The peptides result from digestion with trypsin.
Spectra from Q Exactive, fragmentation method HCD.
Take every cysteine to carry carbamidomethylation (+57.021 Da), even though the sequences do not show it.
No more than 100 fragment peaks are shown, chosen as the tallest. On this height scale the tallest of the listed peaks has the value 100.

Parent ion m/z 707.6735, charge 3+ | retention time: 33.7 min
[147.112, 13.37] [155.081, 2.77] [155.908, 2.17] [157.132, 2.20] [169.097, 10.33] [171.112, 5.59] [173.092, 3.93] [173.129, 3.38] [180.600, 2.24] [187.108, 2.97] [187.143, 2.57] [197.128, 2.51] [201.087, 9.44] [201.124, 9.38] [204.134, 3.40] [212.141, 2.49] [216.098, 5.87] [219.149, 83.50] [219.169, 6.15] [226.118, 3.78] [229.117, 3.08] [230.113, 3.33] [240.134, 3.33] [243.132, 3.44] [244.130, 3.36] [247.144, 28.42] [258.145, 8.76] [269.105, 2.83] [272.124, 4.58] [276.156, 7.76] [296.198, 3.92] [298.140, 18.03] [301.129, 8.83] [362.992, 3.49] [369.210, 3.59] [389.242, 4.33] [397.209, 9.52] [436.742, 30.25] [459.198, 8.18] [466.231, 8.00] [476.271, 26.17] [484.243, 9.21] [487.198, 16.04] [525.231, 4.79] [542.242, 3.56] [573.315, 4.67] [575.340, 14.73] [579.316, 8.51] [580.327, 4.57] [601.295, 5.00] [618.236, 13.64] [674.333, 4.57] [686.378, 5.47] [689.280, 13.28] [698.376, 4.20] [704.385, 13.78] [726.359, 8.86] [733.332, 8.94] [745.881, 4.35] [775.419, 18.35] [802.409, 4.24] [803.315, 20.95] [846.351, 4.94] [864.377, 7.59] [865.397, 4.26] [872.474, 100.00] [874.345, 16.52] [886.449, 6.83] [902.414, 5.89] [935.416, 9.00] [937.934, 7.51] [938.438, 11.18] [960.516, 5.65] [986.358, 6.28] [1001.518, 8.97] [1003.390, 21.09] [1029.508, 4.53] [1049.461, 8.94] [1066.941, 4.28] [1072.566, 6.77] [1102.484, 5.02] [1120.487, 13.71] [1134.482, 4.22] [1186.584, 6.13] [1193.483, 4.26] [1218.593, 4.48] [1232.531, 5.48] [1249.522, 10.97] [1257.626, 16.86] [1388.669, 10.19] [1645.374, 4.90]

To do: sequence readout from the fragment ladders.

Charge 3+ and m/z 707.6735 put the neutral mass of the precursor at 2119.999 Da.

y series, C-terminal residue first, counted from water plus a proton (19.018):
y1 147.112: +128.094 = K
y2 276.156: +129.044 = E
y3 389.242: +113.086 = L/I
y4 476.271: +87.029 = S
y5 575.340: +99.069 = V
y6 704.385: +129.045 = E
y7 775.419: +71.034 = A
y8 872.474: +97.055 = P
y9 1001.518: +129.044 = E
y10 1072.566: +71.048 = A
y(n) 1257.626: +185.060 = unidentified residues
y(n) 1388.669: +131.043 = M
From the final y ion to the full peptide (MH+): 732.34 = unidentified residues

The b series is read from the N-terminus and starts from a proton (1.007):
b2 247.144: +246.137 = possibly F + V
b(n) 733.332: +486.188 = unidentified residues
b(n) 864.377: +131.045 = M
b(n) 935.416: +71.039 = A
b(n) 1049.461: +114.045 = N
b(n) 1120.487: +71.026 = A
b(n) 1249.522: +129.035 = E

Together the steps give [gap 246.137][gap 486.188]MANAEPAEVSLEK, with each open stretch written as its mass. L stands for leucine or isoleucine, which have the same mass.

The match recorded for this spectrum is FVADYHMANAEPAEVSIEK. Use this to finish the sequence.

Gap 246.137 -> FV (246.137)
Gap 486.188 -> ADYH (486.186)
Whole peptide: calculated 2119.988 Da, measured 2119.999.

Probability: 0.99
Peak identities:
147.112: y1
169.097: int PA
171.112: int VA
173.092: int AE-CO
173.129: int SI-CO
187.108: int VS
201.087: int AE
201.124: int SI
219.149: a2
229.117: int EV
243.132: int IE
247.144: b2
258.145: y2-H2O
269.105: int HM
276.156: y2
298.140: int AEP
301.129: int YH
389.242: y3
397.209: int PAEV
436.742: y8²⁺
459.198: b8-H2O²⁺
476.271: y4
484.243: int PAEVS
525.231: b9²⁺
575.340: y5
686.378: y6-H2O
704.385: y6
733.332: b6
775.419: y7
846.351: b7-H2O
864.377: b7
872.474: y8
902.414: y16²⁺
935.416: b8
937.934: y17²⁺
938.438: y17²⁺ isotope
1001.518: y9
1049.461: b9
1072.566: y10
1102.484: b10-H2O
1120.487: b10
1186.584: y11
1249.522: b11
1257.626: y12
1388.669: y13